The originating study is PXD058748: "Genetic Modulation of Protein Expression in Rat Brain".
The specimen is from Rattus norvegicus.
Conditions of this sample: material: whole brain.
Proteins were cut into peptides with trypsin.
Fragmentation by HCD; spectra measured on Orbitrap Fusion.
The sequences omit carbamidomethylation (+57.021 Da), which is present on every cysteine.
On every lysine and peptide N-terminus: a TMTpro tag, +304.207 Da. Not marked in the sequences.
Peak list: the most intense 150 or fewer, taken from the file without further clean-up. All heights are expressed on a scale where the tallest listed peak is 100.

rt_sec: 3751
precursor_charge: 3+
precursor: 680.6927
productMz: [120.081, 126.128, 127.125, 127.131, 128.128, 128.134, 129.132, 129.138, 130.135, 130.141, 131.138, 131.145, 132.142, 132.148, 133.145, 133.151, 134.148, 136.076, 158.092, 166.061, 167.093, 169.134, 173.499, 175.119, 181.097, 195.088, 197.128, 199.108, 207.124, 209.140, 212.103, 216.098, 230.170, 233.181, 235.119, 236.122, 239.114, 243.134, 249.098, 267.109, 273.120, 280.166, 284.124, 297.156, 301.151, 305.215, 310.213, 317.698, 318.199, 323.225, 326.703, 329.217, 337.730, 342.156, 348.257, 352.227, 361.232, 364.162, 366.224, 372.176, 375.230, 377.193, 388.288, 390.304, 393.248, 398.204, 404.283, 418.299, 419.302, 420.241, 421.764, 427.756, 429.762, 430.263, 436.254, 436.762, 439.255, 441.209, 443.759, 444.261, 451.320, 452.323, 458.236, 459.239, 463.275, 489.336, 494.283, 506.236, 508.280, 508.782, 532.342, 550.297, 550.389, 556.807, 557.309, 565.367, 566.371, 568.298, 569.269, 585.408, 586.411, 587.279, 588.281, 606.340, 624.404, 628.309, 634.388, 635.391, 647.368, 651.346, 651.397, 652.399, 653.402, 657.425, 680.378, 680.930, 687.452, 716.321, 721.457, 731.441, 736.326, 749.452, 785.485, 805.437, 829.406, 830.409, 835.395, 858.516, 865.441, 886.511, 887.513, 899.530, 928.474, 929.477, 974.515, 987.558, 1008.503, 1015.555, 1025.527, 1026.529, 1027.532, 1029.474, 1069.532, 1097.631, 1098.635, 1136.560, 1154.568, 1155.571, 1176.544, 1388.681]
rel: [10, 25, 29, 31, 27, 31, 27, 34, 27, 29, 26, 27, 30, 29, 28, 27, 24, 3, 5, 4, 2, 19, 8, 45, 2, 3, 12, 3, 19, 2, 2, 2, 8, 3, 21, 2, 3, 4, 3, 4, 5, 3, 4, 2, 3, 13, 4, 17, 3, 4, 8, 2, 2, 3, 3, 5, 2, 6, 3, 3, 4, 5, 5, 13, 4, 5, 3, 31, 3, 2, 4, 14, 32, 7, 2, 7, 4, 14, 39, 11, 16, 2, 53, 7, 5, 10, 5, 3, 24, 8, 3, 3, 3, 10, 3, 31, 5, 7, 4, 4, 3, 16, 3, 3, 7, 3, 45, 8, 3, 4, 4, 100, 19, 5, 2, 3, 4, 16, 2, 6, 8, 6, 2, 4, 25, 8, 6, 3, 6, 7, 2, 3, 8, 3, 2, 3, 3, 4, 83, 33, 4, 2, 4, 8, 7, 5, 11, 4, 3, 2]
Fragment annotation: 175.119 y1; 181.097 y3 2+; 458.236 y4; 587.279 y5; 716.321 y6; 829.406 y7; 928.474 y8; 1025.527 y9; 1154.568 y10; 1388.681 y12; 418.299 b1; 565.367 b2; 652.399 b3; 749.452 b4; 886.511 b5; 443.759 b5 2+; 1015.555 b6; 508.280 b6 2+; 556.807 b7 2+; 606.340 b8 2+; 158.092 y1-NH3; 273.120 y2-NH3; 441.209 y4-NH3; 569.269 y5-H2O; 1008.503 y9-NH3; 1136.560 y10-H2O; 634.388 b3-H2O; 731.441 b4-H2O; 390.304 a1; 624.404 a3; 721.457 a4; 858.516 a5; 987.558 a6; 169.134 int. PV-CO; 197.128 int. PV; 207.124 int. PH-CO; 235.119 int. PH; 239.114 int. HE-CO; 243.134 int. LE; 249.098 int. HE-H2O; 267.109 int. HE; 284.124 int. PAD; 310.213 int. PVL; 364.162 int. PHE; 372.176 int. LEE; 439.255 int. EPVL; 568.298 int. PVLEE; 120.081 immonium F; 305.215 whole tag; 126.128 reporter; 127.125 reporter; 127.131 reporter; 128.128 reporter; 128.134 reporter; 129.132 reporter; 129.138 reporter; 130.135 reporter; 130.141 reporter; 131.138 reporter; 131.145 reporter; 132.142 reporter; 132.148 reporter; 133.145 reporter; 133.151 reporter; 134.148 reporter; 236.122 int. PH isotope; 419.302 b1 isotope; 444.261 b5 2+ isotope; 459.239 y4 isotope; 508.782 b6 2+ isotope; 557.309 b7 2+ isotope; 566.371 b2 isotope; 588.281 y5 isotope; 635.391 b3-H2O isotope; 653.402 b3 isotope; 830.409 y7 isotope; 887.513 b5 isotope; 929.477 y8 isotope; 1026.529 y9 isotope; 1027.532 y9 2nd isotope; 1155.571 y10 isotope
Leading candidate: IFSPHEPVLEEPADR - 0.99
Modified residues: only the fixed ones; Chemical formula: C86[13C]7H143N21[15N]2O28; Mass error: -4.2 ppm; Cleavages seen: 13 of 14; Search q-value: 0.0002; Species: Rattus norvegicus; Residues whose order the peaks leave open: A13-D14